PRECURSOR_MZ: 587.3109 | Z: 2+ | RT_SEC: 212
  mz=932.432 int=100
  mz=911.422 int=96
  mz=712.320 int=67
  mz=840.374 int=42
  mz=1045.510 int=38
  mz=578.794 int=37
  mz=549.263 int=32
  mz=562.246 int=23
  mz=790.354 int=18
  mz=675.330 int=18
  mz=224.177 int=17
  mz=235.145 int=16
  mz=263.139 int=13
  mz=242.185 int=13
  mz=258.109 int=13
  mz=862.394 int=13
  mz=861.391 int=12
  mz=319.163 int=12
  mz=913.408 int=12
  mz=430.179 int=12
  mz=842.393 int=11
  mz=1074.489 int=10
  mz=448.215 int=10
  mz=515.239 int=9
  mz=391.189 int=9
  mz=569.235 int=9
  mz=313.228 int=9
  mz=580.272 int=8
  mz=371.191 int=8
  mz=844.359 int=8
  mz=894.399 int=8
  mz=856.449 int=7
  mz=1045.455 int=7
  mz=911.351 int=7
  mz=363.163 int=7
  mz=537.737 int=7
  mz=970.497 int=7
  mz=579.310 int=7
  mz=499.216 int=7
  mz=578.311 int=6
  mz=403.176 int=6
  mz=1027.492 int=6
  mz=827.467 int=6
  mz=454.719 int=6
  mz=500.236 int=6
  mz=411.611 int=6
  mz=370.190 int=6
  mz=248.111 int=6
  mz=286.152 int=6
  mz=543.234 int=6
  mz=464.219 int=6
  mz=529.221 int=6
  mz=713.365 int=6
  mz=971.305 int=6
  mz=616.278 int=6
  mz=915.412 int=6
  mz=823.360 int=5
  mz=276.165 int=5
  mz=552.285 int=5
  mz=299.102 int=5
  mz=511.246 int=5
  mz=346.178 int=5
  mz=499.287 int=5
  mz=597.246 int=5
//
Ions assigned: 224.177 [b2-H2O], 242.185 [b2], 258.109 [internal-AAD], 313.228 [b3], 319.163 [y3], 371.191 [internal-IAAD], 499.287 [b5], 562.246 [y5], 578.311 [parent-H2O 2+], 578.794 [parent-NH3 2+], 675.330 [y6], 790.354 [y7], 844.359 [y8-NH3], 861.391 [y8], 862.394 [y8 isotope], 915.412 [y9-NH3], 932.432 [y9], 970.497 [b9], 1027.492 [b10], 1045.510 [y10]
Top hit: KIAADLNEDGK - firm
Calculated monoisotopic mass: 1172.6037 Da; Intensity explained: 41%; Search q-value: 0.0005; From protein: Beta-xylanase (Cthe_1838, A3DGI0); Measured neutral mass: 1172.607 Da; Residues the ladder does not order: N7-E8

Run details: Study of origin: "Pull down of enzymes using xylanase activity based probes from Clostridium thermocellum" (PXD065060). Source species: Acetivibrio thermocellus DSM 2360. Recorded for this sample: strain: DSM 2360; material: secretome; medium: MTC medium with cellobiose. The proteins were cleaved with trypsin. The data come from timsTOF HT.